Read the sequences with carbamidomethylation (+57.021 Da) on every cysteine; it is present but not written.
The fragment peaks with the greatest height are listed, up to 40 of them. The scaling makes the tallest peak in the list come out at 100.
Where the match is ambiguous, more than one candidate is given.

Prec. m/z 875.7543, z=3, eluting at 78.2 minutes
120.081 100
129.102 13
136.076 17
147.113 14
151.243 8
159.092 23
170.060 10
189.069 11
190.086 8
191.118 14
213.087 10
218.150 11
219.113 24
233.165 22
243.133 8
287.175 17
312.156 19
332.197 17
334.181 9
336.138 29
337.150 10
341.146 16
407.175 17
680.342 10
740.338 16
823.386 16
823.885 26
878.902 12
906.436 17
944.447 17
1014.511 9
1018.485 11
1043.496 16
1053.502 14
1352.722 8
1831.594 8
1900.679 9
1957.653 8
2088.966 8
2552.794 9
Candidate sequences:
#1 GMFAIAFLEPQDYVHPEWFEAK [very high, 99%]
Modifications: none; Elemental formula: C126H173N27O33S; Calculated mass: 2624.2410 Da; Precursor mass error: +0.0 ppm; Matched intensity: 73%; Cleavages seen: 11 of 21; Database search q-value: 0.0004
Peak identities: Imm-F at 120.081, y1-H2O at 129.102, Imm-Y at 136.076, y1 at 147.113, Imm-W at 159.092, b2 at 189.069, internal-FA-CO at 191.118, y2 at 218.150, internal-FA at 219.113, internal-LE at 243.133, internal-FAI at 332.197, b3 at 336.138, internal-PQD at 341.146, b4 at 407.175, y5 at 680.342, internal-PQDYVH at 740.338, y13++ at 823.386, y13++ isotope at 823.885, y14-H2O++ at 878.902, y7 at 906.436, y15++ at 944.447, y8 at 1043.496, y17++ at 1053.502, y17-NH3 at 2088.966

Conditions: Digestion of the proteins employed trypsin. Which instrument? Q Exactive.